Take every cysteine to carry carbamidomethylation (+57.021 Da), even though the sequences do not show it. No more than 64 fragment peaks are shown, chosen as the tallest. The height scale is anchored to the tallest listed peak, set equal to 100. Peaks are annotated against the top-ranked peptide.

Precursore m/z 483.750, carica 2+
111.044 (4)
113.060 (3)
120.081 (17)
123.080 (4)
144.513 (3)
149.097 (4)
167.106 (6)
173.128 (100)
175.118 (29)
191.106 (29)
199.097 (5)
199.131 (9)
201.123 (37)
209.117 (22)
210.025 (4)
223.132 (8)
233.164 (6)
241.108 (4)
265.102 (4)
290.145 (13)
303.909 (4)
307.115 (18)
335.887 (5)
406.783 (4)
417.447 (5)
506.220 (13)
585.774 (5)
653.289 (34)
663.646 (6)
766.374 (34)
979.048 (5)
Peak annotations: imm F (120.081), a2 (173.128), y1 (175.118), b2 (201.123), y2 (290.145), y4 (506.220), y5 (653.289), y6 (766.374)
Candidates: {"SLIFSEDR": 0.99}
Modified residues: none | Explained intensity: 62% | Bond coverage: 5 of 7 | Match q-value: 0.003 | From protein: Magnesium-chelatase subunit ChlD (chlD, O07345) | Position in protein: 414-421 | Measured neutral mass: 965.485 Da | Order not fixed by the main ion series: S1-L2, S5-E6

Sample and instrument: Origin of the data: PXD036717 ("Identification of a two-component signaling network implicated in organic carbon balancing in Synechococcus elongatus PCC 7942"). Sample from Synechococcus elongatus PCC 7942 = FACHB-805. Recorded for this sample: strain: PCC 7942; material: cells; genotype: sucrose export strain (CscB-SPS); extract: streptavidin-enriched biotinylated proteins; comparison: ManS-APEX2 bait versus parent strain without fusion. Proteins were digested with trypsin. Tandem mass spectra were obtained on Q Exactive. Note that fragments of known charge are reported as if singly charged.